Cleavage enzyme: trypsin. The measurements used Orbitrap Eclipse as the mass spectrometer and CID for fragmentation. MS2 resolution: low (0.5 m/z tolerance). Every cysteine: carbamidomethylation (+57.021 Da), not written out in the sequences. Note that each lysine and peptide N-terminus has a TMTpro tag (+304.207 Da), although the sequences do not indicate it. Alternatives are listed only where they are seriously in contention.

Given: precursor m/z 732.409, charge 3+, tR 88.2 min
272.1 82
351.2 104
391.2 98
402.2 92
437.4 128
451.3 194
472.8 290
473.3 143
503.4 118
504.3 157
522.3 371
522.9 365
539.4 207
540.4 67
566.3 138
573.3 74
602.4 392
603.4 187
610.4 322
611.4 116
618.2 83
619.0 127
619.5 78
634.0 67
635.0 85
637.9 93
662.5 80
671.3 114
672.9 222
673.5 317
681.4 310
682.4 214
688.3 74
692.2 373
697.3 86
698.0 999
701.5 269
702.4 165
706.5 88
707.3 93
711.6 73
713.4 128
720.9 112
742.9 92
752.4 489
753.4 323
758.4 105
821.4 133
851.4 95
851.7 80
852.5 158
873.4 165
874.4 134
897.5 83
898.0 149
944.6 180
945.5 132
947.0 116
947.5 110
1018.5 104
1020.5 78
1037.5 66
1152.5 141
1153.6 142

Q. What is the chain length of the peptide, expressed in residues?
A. 20 residues long.

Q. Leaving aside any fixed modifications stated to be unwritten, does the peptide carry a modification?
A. No.

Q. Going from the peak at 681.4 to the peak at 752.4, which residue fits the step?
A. Here the gap is 71.0, a match for alanine (A) with its residue mass of 71.0.

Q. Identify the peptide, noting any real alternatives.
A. VVVVGDAVDDAVAAAHVGAR
How sure: 99%
Alternative assignments: none

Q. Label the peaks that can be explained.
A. 402.2 [y4], 503.4 [b2], 522.3 [y5-NH3 or b8++], 539.4 [y5], 540.4 [y5 iso1], 602.4 [b3], 603.4 [b3 iso1], 610.4 [y6], 611.4 [y6 iso1], 672.9 [b11++], 681.4 [y7], 701.5 [b4], 713.4 [b12-H2O++], 752.4 [y8], 758.4 [b13++ or b5], 851.4 [y9], 873.4 [b6], 898.0 [b16++], 944.6 [b7], 945.5 [b7 iso1], 947.0 [b17++], 1020.5 [y11-NH3], 1037.5 [y11], 1152.5 [y12]